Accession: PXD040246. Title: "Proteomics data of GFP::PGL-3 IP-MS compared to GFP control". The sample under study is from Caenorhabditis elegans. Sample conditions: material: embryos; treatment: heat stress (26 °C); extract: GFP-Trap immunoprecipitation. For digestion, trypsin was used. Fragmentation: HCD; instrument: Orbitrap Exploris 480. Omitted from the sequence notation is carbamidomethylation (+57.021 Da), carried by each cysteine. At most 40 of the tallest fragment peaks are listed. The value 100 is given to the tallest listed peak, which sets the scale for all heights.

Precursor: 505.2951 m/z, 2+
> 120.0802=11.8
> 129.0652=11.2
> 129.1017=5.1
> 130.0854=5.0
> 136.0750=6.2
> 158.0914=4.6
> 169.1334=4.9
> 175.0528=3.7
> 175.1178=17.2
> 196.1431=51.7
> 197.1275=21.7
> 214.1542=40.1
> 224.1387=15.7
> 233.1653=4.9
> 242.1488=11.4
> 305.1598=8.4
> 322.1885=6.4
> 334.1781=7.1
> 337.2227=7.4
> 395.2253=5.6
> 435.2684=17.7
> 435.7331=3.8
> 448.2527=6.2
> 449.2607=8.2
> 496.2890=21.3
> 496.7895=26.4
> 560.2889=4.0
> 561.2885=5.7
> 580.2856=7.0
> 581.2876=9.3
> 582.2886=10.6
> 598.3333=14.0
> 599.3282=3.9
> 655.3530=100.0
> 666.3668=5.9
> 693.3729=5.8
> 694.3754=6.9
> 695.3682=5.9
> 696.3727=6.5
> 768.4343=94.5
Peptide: QIIGYLFR
Conf.: high, 99%
Mods: none | Molecular formula: C49H76N12O11 | Calculated mass: 1008.5757 Da | Explained intensity: 67% | Bond coverage: 6 of 7 | Protein: Cohesin subunit scc-3 (scc-3, Q19555) | Protein positions: 310-317 | Taxon: Caenorhabditis elegans | Precursor neutral mass: 1008.576 Da | Residues whose order the peaks leave open: Q1-I2
Fragment assignments: 120.0802 [Imm-F]; 136.0750 [Imm-Y]; 158.0914 [y1-NH3]; 175.1178 [y1]; 214.1542 [a2]; 224.1387 [b2-H2O]; 242.1488 [b2]; 305.1598 [y2-NH3]; 322.1885 [y2]; 337.2227 [b3-H2O]; 395.2253 [b4-NH3]; 435.2684 [y3]; 496.2890 [precursor-H2O^2]; 496.7895 [precursor-H2O^2 M+1]; 598.3333 [y4]; 655.3530 [y5]; 768.4343 [y6]